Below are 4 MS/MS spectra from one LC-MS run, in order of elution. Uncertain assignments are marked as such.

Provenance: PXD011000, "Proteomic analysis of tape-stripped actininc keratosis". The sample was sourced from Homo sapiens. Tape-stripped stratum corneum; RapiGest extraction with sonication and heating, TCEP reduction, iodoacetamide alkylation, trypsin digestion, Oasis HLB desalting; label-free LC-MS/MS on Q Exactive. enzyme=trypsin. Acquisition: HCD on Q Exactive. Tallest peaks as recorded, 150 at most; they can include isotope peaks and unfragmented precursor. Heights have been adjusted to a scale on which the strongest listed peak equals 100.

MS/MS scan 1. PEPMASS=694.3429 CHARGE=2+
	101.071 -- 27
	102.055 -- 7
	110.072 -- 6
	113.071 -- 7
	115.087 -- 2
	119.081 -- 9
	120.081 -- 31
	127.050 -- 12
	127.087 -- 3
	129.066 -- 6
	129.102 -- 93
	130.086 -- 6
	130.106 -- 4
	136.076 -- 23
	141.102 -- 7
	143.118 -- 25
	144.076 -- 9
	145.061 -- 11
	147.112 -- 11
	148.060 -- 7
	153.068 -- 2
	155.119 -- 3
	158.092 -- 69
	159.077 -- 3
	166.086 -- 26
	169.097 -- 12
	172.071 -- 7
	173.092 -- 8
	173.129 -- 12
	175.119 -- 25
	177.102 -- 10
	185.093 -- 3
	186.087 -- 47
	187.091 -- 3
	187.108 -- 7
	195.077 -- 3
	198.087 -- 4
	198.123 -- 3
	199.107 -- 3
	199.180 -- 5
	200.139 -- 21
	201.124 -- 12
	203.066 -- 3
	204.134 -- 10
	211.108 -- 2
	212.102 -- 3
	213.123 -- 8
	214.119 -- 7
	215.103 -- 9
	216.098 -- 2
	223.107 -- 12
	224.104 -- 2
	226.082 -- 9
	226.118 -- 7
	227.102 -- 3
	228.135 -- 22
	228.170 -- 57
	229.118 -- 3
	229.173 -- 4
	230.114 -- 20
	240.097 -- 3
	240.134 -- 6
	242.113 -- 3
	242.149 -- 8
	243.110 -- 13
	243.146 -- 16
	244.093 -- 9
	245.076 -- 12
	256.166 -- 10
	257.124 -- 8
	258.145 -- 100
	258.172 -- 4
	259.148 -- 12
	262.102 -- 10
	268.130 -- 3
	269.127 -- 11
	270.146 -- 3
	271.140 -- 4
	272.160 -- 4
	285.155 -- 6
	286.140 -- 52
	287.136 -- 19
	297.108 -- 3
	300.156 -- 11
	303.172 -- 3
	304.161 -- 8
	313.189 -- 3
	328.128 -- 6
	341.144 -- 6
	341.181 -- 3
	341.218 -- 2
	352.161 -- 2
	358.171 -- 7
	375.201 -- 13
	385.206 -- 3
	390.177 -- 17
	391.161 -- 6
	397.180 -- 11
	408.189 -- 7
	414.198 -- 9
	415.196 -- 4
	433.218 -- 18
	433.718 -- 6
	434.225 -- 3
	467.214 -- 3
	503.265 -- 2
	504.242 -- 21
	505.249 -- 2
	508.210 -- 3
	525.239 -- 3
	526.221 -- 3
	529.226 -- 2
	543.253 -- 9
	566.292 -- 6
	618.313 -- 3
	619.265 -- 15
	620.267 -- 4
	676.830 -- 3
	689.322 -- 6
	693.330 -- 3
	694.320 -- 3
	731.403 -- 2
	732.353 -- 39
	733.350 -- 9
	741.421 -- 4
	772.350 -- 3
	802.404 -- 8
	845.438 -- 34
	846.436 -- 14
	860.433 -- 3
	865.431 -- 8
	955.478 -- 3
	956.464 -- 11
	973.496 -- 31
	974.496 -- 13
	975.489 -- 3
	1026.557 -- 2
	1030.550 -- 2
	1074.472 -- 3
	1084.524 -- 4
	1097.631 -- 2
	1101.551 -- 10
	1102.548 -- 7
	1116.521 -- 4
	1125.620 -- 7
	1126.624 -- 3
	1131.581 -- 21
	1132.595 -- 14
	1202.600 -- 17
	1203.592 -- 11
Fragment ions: [(101.07, "Imm-Q"), (102.06, "Imm-E"), (158.09, "a2"), (175.12, "y1"), (186.09, "b2"), (187.09, "b2 iso1"), (269.13, "b3-18"), (287.14, "b3"), (304.16, "y2"), (358.17, "y3-17"), (375.20, "y3"), (397.18, "b4-18"), (415.20, "b4"), (504.24, "y4"), (505.25, "y4 iso1"), (525.24, "b5-18"), (526.22, "b5-17"), (543.25, "b5"), (619.27, "y5"), (620.27, "y5 iso1"), (732.35, "y6"), (733.35, "y6 iso1"), (845.44, "y7"), (846.44, "y7 iso1"), (955.48, "y8-18"), (956.46, "y8-17"), (973.50, "y8"), (974.50, "y8 iso1"), (1084.52, "b10"), (1101.55, "y9"), (1102.55, "y9 iso1"), (1202.60, "y10")]
Match: [Carbamidomethyl]-GATQQILDEAER
Conf.: 65%

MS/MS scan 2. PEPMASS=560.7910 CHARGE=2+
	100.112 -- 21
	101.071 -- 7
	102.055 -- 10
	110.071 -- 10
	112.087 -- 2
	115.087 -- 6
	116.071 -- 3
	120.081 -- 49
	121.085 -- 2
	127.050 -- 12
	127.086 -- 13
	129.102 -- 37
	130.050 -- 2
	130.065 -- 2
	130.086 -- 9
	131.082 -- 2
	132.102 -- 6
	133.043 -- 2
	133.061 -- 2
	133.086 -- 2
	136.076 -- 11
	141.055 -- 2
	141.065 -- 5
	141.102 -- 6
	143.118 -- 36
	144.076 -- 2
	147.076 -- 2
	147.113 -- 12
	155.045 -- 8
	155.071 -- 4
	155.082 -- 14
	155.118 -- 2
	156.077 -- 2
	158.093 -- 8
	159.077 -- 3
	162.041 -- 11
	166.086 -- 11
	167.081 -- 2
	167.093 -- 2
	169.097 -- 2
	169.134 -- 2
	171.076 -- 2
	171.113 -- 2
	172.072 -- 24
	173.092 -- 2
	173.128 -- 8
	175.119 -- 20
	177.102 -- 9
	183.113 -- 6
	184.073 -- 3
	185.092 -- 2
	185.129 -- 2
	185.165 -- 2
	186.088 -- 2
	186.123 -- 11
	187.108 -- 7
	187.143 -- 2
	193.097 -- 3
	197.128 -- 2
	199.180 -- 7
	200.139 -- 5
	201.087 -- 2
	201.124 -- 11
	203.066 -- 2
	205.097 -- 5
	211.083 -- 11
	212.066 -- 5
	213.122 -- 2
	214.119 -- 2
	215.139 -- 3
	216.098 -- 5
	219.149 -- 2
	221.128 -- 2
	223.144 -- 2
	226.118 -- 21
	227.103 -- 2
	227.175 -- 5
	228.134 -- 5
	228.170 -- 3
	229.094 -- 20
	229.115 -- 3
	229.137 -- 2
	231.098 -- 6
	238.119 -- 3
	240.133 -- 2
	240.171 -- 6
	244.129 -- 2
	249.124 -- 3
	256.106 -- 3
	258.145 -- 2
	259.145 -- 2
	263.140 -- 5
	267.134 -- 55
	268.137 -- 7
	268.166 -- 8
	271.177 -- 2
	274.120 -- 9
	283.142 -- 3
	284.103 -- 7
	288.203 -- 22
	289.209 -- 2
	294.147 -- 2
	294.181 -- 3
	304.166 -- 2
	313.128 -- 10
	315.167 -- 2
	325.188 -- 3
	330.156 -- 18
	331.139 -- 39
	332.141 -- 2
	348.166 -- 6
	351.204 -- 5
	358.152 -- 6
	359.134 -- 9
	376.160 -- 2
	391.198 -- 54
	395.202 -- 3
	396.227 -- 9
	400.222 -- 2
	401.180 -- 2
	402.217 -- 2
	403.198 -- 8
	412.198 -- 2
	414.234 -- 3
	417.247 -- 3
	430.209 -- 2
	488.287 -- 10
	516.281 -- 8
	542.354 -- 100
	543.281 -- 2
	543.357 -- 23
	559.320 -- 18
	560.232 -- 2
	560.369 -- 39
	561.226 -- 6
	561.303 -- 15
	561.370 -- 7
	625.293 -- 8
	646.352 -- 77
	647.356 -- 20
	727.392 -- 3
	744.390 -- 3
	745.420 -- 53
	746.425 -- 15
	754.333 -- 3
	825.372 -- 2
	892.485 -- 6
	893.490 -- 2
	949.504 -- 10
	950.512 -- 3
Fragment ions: [(102.06, "Imm-E"), (112.09, "Imm-R-17"), (120.08, "Imm-F"), (121.09, "Imm-F iso1"), (144.08, "a2"), (155.05, "b2-17"), (158.09, "y1-17"), (172.07, "b2"), (175.12, "y1"), (211.08, "b3-18"), (212.07, "b3-17"), (229.09, "b3"), (240.13, "internal VSA-18"), (258.15, "internal VSA"), (271.18, "y2-17"), (288.20, "y2"), (289.21, "y2 iso1"), (304.17, "internal GFV"), (315.17, "y6-17^2"), (348.17, "a4"), (358.15, "b4-18"), (359.13, "b4-17"), (376.16, "b4"), (391.20, "internal GFVS"), (400.22, "y3-17"), (417.25, "y3"), (488.29, "y4"), (646.35, "y6"), (647.36, "y6 iso1"), (745.42, "y7"), (746.43, "y7 iso1"), (892.49, "y8"), (893.49, "y8 iso1"), (949.50, "y9"), (950.51, "y9 iso1")]
Match: GNGFVSAAELR
Conf.: 99%

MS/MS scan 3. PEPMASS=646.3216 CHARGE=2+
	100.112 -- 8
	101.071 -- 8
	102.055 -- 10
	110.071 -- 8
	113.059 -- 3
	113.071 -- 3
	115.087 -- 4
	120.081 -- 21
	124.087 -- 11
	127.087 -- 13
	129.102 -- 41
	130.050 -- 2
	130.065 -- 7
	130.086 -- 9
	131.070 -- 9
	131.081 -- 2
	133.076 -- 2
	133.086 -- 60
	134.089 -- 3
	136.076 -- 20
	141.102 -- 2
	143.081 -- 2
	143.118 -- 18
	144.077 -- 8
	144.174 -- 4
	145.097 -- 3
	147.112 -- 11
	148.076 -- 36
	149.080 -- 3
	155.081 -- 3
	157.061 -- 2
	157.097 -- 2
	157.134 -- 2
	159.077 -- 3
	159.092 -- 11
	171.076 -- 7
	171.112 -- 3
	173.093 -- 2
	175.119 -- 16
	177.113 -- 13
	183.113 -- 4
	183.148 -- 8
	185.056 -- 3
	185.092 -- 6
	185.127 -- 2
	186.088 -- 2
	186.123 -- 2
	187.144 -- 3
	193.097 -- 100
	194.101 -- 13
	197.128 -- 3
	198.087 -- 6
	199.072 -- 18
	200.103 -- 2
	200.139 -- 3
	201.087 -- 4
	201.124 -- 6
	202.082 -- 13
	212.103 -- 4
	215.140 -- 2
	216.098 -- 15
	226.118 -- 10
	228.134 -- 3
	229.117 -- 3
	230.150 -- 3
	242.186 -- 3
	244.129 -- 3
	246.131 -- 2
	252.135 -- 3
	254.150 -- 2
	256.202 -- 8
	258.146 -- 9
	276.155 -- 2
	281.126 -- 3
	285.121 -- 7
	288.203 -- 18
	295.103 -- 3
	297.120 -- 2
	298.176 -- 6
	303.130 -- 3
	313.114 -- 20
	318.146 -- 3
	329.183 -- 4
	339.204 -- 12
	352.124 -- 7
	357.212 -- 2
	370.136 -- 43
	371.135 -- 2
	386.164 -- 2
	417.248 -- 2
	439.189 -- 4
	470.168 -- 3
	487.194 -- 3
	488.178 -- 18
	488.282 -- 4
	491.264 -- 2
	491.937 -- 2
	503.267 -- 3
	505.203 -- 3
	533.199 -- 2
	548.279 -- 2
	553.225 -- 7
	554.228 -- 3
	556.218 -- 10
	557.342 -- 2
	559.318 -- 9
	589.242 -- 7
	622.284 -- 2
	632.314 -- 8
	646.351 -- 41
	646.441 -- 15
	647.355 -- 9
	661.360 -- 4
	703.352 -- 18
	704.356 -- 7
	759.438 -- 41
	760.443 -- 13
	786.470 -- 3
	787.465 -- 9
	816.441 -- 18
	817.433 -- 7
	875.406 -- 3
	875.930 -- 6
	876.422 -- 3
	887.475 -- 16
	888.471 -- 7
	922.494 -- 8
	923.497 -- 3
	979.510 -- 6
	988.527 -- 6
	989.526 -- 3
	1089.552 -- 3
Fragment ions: [(102.06, "Imm-E"), (136.08, "Imm-Y"), (171.08, "a2"), (175.12, "y1"), (199.07, "b2"), (285.12, "a3"), (288.20, "y2"), (295.10, "b3-18"), (313.11, "b3"), (352.12, "b4-18"), (370.14, "b4"), (417.25, "y3"), (488.28, "y4"), (505.20, "a5"), (533.20, "b5"), (559.32, "y5"), (759.44, "y7"), (760.44, "y7 iso1"), (922.49, "y8"), (923.50, "y8 iso1"), (979.51, "y9")]
Match: [Delta:H(2)C(2)]-DGNGYISAAELR
Conf.: 85%

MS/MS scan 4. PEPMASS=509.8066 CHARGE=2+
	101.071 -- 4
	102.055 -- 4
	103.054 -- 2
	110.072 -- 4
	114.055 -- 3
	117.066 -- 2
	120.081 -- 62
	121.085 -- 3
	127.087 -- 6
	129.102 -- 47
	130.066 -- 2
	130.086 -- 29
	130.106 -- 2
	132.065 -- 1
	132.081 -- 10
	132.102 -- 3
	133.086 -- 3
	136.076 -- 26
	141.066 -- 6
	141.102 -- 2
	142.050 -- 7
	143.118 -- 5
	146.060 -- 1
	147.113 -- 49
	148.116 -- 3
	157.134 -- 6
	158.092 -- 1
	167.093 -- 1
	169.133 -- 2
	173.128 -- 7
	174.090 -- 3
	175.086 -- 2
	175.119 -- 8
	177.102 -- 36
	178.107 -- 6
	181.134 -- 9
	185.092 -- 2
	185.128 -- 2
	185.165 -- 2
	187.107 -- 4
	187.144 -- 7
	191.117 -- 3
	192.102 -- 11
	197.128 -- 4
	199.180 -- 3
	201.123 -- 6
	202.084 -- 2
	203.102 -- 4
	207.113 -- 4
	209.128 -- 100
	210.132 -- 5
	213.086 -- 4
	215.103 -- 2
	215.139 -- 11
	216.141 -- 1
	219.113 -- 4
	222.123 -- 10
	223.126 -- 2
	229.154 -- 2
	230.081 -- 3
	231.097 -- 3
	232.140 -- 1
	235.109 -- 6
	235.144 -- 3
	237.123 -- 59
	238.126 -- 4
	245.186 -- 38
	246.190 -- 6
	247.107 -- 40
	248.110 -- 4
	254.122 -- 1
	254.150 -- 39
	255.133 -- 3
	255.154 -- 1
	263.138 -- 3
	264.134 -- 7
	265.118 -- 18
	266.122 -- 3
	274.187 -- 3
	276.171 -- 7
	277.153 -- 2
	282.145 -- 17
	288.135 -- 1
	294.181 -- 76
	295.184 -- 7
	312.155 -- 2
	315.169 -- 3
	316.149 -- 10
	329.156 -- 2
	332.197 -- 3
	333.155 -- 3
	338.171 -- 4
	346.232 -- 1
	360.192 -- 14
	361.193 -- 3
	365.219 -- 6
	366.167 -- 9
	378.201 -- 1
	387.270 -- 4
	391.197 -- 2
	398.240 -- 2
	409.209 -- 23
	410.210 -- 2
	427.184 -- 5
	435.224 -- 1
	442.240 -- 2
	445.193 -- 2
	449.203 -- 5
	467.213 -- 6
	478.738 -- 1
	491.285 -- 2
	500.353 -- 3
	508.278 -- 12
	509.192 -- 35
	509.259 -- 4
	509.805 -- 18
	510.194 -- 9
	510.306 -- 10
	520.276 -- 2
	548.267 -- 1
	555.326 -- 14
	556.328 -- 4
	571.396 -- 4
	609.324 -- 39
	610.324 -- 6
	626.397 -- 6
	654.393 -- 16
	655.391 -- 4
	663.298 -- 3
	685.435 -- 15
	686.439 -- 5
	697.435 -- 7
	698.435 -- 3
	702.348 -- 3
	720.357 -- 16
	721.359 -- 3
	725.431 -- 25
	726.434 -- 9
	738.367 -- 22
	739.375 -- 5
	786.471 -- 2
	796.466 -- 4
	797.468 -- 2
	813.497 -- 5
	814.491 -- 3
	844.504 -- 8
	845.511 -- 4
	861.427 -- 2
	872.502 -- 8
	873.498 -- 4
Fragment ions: [(120.08, "Imm-F"), (121.09, "Imm-F iso1"), (129.10, "y1-18"), (130.09, "y1-17"), (130.11, "y1-18 iso1"), (147.11, "y1"), (148.12, "y1 iso1"), (276.17, "y2-18"), (277.15, "y2-17"), (294.18, "y2"), (295.18, "y2 iso1"), (329.16, "b2"), (365.22, "y3"), (442.24, "b3"), (509.81, "precursor^2"), (510.31, "precursor^2 iso1"), (555.33, "b4"), (556.33, "b4 iso1"), (626.40, "a5"), (654.39, "b5"), (655.39, "b5 iso1"), (697.44, "a6"), (698.44, "a6 iso1"), (725.43, "b6"), (726.43, "b6 iso1"), (844.50, "a7"), (845.51, "a7 iso1"), (872.50, "b7"), (873.50, "b7 iso1")]
Match: [Carbamidomethyl]-RDILVAFK
Conf.: 45%
Other contenders: RD[Carbamidomethyl]ILVAFK 20%
Same sequence; the site is what is uncertain.